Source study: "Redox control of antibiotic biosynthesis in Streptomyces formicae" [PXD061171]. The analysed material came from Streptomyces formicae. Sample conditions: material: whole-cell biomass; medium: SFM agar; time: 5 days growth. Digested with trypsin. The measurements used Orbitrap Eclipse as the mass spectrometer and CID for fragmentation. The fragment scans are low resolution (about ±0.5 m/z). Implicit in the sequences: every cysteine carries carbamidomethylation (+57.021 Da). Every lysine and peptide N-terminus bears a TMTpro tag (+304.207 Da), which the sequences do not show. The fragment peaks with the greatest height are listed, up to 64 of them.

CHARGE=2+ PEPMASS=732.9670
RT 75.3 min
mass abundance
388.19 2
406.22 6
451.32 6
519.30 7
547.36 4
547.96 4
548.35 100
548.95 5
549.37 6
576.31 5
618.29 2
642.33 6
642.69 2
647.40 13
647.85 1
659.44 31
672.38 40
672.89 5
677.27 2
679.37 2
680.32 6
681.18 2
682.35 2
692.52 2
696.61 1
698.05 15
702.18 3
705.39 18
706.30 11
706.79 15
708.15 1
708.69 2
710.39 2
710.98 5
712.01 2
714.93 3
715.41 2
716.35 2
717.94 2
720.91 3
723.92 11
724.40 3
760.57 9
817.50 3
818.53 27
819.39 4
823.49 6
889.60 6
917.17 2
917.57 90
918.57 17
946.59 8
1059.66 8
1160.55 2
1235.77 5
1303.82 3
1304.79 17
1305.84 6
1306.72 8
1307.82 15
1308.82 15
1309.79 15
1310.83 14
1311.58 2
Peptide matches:
1. TLGELVPK	99%
Mods: only the fixed ones; Formula: C55[13C]14H119N11[15N]4O18; Monoisotopic mass: 1463.9209 Da; Intensity explained: 51%; Backbone bonds with an ion: 7 of 7; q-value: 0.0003; Species: Streptomyces formicae; Stretches of unproven order: none
Annotated peaks: 451.32 (y1) | 647.40 (y3) | 760.57 (y4) | 946.59 (y6) | 1059.66 (y7) | 406.22 (b1) | 519.30 (b2) | 576.31 (b3) | 705.39 (b4) | 818.53 (b5) | 917.57 (b6) | 548.35 (y2 or a3) | 723.92 (precursor-H2O^2) | 819.39 (b5 iso1) | 918.57 (b6 iso1)